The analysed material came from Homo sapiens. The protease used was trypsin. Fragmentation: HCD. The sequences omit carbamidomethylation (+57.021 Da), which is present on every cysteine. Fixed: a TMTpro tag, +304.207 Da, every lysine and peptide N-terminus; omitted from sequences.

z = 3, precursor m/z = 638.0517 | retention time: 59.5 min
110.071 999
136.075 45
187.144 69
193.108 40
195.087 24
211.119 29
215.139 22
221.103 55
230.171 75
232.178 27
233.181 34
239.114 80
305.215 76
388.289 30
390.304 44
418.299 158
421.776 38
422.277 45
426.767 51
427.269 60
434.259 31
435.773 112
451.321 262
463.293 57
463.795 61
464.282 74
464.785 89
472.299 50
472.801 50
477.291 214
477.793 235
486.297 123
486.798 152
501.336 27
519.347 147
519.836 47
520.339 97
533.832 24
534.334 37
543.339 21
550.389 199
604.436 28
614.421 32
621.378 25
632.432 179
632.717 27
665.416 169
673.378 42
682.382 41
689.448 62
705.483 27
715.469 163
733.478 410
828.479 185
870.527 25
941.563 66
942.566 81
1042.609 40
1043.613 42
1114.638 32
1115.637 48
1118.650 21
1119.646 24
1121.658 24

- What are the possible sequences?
  ITLTHTLYDVK [99%]

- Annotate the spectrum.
  imm. H (110.07), imm. Y (136.08), int TL-CO (187.14), int TH-CO (211.12), int TL (215.14), int TH-H2O (221.10), int TH (239.11), cleaved tag (305.22), a1 (390.30), b1 (418.30), b5-H2O^2 (426.77), b5^2 (435.77), y1 (451.32), b6-H2O^2 (477.29), b6-H2O^2 M+1 (477.79), b6^2 (486.30), b2-H2O (501.34), b2 (519.35), b7-H2O^2 (533.83), y2 (550.39), a3 (604.44), b3-H2O (614.42), b3 (632.43), y3 (665.42), a4 (705.48), b4-H2O (715.47), b4 (733.48), y4 (828.48), y5 (941.56), y6 (1042.61), y6 M+1 (1043.61)

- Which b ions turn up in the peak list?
  b1, b2, b3, b4, b5 and b6.

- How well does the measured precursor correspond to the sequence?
  Compared with the calculated m/z (638.0515), the error amounts to +0.3 ppm.

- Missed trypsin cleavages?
  There are none.